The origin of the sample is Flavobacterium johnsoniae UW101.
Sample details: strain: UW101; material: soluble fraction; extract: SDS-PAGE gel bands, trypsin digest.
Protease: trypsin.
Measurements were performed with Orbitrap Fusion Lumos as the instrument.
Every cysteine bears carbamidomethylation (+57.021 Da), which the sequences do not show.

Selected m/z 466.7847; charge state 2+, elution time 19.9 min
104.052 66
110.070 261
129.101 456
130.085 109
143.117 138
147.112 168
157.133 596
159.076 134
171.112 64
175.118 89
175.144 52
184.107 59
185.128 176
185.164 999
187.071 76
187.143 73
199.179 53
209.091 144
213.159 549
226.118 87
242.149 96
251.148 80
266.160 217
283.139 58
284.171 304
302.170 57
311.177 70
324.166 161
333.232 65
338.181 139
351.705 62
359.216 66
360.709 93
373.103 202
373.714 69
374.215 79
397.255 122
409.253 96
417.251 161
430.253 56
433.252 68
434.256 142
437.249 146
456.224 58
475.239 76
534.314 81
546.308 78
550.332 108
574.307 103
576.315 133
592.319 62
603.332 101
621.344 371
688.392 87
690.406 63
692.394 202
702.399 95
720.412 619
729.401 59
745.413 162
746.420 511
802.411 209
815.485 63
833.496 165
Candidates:
  VLVSHLHK [very high]
PTMs: none; Molecular formula: C43H73N13O10; Mass error: -5.9 ppm; Matched intensity: 55%; Bonds covered: 7 of 7; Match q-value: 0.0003; Source protein: Beta-lactamase domain protein (Fjoh_2004, A5FID6); Organism: Flavobacterium johnsoniae; Precursor neutral mass: 931.555 Da; Residues the ladder does not order: none
Fragment ions:
y1 +K	147.112
y2 +H	284.171
y3 +L	397.255
y4 +H	534.314
y5 +S	621.344
y5++	311.177
y6 +V	720.412
y6++	360.709
y7 +L	833.496
y7++	417.251
b2 +VL	213.159
y1-H2O	129.101
y1-NH3	130.085
y2-H2O	266.160
y5-H2O	603.332
y5-H2O++	302.170
y6-H2O	702.399
y6-H2O++	351.705
y7-H2O	815.485
a2	185.164
internal-HL	251.148
internal-VSH	324.166
internal-SHL	338.181
internal-LVSH	437.249
internal-SHLH	475.239
imm H	110.070